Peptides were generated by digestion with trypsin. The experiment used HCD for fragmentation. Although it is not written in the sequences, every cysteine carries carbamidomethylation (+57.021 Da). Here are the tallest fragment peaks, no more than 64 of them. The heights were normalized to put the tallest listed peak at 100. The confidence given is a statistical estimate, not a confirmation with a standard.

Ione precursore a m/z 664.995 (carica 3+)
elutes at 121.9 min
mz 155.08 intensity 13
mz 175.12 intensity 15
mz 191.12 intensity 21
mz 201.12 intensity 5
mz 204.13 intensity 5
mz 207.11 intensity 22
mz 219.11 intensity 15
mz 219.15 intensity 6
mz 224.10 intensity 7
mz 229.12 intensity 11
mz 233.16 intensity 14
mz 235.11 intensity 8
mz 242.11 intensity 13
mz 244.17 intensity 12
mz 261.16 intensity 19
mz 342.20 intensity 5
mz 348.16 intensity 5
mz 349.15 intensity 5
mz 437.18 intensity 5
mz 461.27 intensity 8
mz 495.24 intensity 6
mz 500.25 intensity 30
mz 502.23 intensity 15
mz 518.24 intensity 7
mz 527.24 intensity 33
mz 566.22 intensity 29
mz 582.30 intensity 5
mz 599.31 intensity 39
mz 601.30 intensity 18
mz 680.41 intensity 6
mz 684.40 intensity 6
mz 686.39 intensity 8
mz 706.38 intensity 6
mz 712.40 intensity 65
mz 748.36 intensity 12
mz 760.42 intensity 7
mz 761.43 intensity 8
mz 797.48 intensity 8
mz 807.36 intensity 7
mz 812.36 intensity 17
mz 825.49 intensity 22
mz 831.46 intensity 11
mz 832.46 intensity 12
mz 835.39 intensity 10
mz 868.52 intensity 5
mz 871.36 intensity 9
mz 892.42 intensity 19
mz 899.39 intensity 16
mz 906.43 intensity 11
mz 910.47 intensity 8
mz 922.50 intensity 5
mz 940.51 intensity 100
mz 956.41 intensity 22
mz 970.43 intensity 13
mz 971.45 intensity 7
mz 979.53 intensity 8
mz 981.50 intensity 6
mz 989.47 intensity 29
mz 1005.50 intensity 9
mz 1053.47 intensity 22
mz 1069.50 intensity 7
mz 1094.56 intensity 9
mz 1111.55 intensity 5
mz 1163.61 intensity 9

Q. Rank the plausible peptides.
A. ERVDVLLDPGSFVEM(ox)DR
Confidence: 99%

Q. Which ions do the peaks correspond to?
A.
ion	m/z
internal-PG	155.08
y1+	175.12
internal-LD-CO	201.12
internal-LD	229.12
b4-NH3++	242.11
internal-LLD	342.20
y3+	437.18
b4+	500.25
y4-CH4SO+	502.23
y9-H2O++	518.24
y9++	527.24
y4+	566.22
b5+	599.31
y5-CH4SO+	601.30
a6+	684.40
b6+	712.40
y6-CH4SO+	748.36
y6+	812.36
b7+	825.49
y7-CH4SO+	835.39
y8-CH4SO+	892.42
y7+	899.39
b8-H2O+	922.50
b8+	940.51
y8+	956.41
y9-CH4SO+	989.47
y9+	1053.47
b11-H2O+	1163.61
Probably mixed in: SFNFAEAVSGIGK/2 at m/z 663.84, with y2+ 204.13, b2+ 235.11, b3+ 349.15, y5+ 461.27, y8+ 760.42, y9+ 831.46